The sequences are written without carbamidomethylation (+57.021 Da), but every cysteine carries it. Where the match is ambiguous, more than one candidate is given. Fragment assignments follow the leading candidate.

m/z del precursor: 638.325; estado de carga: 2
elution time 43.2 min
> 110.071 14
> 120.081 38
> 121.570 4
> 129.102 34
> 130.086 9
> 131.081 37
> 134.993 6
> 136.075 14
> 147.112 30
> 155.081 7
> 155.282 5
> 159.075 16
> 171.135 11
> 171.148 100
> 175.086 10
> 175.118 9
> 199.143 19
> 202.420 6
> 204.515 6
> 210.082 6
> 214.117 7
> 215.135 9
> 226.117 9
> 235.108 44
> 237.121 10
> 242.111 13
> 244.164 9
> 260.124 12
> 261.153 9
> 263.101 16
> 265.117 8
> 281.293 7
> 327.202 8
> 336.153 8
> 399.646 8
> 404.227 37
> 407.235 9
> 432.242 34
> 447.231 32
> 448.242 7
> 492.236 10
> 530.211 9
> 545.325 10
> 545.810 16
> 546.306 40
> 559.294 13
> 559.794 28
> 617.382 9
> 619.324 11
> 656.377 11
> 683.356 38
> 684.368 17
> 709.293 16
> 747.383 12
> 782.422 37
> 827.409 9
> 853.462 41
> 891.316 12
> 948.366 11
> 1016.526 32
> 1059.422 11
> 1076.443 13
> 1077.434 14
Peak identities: 147.112: y1 +K; 261.153: y2 +N; 447.231: y3 +W; 546.306: y4 +V; 683.356: y5 +H; 782.422: y6 +V; 853.462: y7 +A; 1016.526: y8 +Y; 559.294: y9++ +T; 159.075: b2 +SA; 260.124: b3 +T; 129.102: y1-H2O; 130.086: y1-NH3; 242.111: b3-H2O; 131.081: a2; 336.153: int ATY; 407.235: int AVHV; 110.071: imm. H; 136.075: imm. Y
Peptide: SATYAVHVWNK 99%
Mods: none
Chemical formula: C59H86N16O16
Intensity explained: 40%
Species: Homo sapiens
Observed mass: 1274.635 Da
Order taken from the database: S1-A2

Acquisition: In terms of species, the sample is from Homo sapiens. Method used for fragmentation: HCD.